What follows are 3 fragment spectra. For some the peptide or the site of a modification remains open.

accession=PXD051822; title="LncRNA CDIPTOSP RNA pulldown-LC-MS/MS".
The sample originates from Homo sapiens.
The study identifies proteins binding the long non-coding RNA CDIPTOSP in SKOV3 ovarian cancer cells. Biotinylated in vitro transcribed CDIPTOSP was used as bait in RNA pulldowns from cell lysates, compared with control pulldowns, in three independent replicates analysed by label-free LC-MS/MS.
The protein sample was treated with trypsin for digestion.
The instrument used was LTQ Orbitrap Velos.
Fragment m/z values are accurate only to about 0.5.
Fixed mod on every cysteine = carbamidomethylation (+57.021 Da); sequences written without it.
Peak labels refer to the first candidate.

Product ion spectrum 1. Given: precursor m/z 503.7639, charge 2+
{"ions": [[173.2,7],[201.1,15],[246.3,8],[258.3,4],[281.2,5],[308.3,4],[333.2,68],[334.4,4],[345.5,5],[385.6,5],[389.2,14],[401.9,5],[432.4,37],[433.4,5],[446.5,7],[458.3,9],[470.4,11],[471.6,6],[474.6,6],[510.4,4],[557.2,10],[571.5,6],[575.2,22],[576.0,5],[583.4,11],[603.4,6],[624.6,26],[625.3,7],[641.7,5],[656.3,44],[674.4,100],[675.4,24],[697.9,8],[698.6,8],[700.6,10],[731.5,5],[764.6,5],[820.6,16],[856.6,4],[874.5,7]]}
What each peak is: -
Assignment: no peptide assigned

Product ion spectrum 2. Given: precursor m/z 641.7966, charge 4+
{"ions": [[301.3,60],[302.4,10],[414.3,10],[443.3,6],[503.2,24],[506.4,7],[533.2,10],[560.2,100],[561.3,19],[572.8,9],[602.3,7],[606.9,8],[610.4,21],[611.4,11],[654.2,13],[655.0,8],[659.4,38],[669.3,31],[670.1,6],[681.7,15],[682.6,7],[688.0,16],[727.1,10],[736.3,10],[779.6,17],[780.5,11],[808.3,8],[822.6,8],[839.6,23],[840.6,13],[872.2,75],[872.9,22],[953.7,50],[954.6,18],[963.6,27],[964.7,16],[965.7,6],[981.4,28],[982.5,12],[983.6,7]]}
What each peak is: -
Assignment: unidentified

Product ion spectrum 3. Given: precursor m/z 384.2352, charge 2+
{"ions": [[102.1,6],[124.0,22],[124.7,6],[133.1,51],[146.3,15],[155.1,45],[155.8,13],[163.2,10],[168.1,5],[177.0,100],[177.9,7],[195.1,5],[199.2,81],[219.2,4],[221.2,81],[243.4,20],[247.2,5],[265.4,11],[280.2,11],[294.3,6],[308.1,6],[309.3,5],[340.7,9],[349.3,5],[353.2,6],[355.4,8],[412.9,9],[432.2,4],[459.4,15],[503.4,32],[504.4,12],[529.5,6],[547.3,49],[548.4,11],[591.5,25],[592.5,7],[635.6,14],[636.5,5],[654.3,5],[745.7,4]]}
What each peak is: -
Assignment: none found